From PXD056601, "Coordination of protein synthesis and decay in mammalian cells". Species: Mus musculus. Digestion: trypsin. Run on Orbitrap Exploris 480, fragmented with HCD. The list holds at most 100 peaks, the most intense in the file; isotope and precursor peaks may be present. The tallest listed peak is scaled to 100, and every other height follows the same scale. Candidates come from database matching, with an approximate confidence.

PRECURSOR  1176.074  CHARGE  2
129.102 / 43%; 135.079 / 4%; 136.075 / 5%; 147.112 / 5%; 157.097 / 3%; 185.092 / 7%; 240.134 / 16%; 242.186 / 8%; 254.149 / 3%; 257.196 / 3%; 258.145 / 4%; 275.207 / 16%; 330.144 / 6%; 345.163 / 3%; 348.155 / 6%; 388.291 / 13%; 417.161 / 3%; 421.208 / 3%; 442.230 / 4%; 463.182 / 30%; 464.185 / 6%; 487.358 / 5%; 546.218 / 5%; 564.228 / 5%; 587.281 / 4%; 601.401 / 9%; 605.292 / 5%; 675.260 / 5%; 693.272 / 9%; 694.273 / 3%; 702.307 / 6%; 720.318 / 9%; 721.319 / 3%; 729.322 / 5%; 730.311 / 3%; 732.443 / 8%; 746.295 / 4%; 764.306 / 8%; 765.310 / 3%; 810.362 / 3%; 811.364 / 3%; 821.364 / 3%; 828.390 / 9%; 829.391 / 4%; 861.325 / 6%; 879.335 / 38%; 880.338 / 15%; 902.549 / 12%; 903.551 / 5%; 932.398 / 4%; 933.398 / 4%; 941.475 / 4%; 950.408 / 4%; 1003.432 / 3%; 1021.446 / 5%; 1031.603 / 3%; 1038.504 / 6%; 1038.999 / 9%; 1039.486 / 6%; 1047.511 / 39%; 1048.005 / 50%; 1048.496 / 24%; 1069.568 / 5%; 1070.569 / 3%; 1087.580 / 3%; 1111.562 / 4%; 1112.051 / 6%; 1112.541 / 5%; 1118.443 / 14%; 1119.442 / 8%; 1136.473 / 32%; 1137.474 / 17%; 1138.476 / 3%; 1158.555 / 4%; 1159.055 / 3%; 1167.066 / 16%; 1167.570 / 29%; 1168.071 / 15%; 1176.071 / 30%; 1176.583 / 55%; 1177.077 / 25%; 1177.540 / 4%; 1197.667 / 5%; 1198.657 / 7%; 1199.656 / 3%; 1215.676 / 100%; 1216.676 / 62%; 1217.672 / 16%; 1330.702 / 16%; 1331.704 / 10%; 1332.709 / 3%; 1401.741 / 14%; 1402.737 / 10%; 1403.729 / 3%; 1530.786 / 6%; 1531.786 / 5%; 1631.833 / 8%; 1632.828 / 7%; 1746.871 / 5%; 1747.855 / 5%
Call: EKPSYDTEADPSEGLMNVLKK
ID confidence: almost certain
Mods: none; Chemical formula: C101H163N25O37S; Calculated monoisotopic mass: 2350.1362 Da; Share of listed intensity explained: 81%; Bond coverage: 17 of 20; Source protein: Calcyclin-binding protein (Cacybp, Q9CXW3); Position in protein: 178-198; Measured neutral mass: 2350.133 Da; Stretches of unproven order: P3-S4, P11-S12, G14-L15
Peak labels: 129.102 y1-H2O | 136.075 Imm-Y | 147.112 y1 | 157.097 internal-PS-CO | 185.092 internal-PS | 240.134 b2-H2O | 242.186 internal-LK | 257.196 y2-H2O | 258.145 b2 | 275.207 y2 | 330.144 internal-PSY-H2O | 348.155 internal-PSY | 388.291 y3 | 417.161 internal-DTEA | 442.230 b4 | 463.182 internal-PSYD | 464.185 internal-PSYD isotope | 487.358 y4 | 564.228 internal-PSYDT | 587.281 b5-H2O | 601.401 y5 | 605.292 b5 | 693.272 internal-PSYDTE | 694.273 internal-PSYDTE isotope | 702.307 b6-H2O | 720.318 b6 | 721.319 b6 isotope | 732.443 y6 | 810.362 b15++ | 821.364 b7 | 902.549 y8 | 903.551 y8 isotope | 932.398 b8-H2O | 933.398 b8-H2O isotope | 950.408 b8 | 1003.432 b9-H2O | 1021.446 b9 | 1031.603 y9 | 1038.504 y19-H2O++ | 1038.999 y19-H2O++ isotope | 1047.511 y19++ | 1048.005 y19++ isotope | 1111.562 y20++ | 1136.473 b10 | 1137.474 b10 isotope | 1138.476 b10 2nd isotope | 1167.066 precursor-H2O++ | 1167.570 precursor-NH3++ | 1168.071 precursor-NH3++ isotope | 1176.071 precursor++ | 1176.583 precursor++ isotope | 1177.077 precursor++ 2nd isotope | 1197.667 y11-H2O | 1198.657 y11-NH3 | 1199.656 y11-NH3 isotope | 1215.676 y11 | 1216.676 y11 isotope | 1217.672 y11 2nd isotope | 1330.702 y12 | 1331.704 y12 isotope | 1332.709 y12 2nd isotope | 1401.741 y13 | 1402.737 y13 isotope | 1403.729 y13 2nd isotope | 1530.786 y14 | 1531.786 y14 isotope | 1631.833 y15 | 1632.828 y15 isotope | 1746.871 y16